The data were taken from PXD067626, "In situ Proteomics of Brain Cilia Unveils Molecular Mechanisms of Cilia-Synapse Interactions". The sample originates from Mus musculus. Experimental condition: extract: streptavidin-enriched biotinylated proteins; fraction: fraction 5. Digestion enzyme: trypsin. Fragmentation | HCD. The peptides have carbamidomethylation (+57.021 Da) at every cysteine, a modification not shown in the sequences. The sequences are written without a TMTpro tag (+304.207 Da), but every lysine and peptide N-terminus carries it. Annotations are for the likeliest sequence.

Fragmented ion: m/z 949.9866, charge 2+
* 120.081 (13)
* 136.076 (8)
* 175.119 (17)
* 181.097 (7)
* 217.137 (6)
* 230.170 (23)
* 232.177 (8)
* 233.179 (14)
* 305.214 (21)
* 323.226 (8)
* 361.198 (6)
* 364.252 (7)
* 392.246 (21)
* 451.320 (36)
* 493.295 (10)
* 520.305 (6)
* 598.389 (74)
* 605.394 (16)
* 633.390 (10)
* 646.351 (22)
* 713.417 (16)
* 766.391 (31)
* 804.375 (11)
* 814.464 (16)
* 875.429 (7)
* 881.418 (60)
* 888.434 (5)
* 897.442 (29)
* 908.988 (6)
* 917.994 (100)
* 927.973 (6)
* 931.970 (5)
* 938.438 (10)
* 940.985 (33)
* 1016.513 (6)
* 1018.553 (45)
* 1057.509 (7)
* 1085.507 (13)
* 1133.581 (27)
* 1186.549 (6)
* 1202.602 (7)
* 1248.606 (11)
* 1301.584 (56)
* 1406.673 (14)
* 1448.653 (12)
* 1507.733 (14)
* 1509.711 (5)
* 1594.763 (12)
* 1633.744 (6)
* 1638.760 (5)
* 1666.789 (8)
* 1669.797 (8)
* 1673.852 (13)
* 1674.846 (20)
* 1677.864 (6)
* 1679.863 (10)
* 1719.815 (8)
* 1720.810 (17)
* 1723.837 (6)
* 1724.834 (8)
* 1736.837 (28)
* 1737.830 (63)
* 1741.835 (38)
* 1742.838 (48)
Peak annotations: 120.081 imm. F | 305.214 intact tag | 364.252 a1 | 392.246 b1 | 451.320 y1 | 493.295 b2 | 598.389 y2 | 713.417 y3 | 766.391 b5 | 814.464 y4 | 881.418 b6 | 938.438 b7 | 940.985 parent-H2O++ | 1018.553 y6 | 1057.509 a8 | 1085.507 b8 | 1133.581 y7 | 1186.549 b9 | 1248.606 y8 | 1301.584 b10 | 1406.673 y10 | 1448.653 b11 | 1507.733 y11
Peptide call: STGTDDGFTDFK, 99%
Modifications: only the fixed ones | Theoretical neutral mass: 1897.9555 Da | Precursor mass error: +1.7 ppm | Intensity explained: 46% | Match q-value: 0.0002 | Protein match: Synergin gamma (Synrg, Q5SV85) | Measured neutral mass: 1897.959 Da | Stretches of unproven order: G3-T4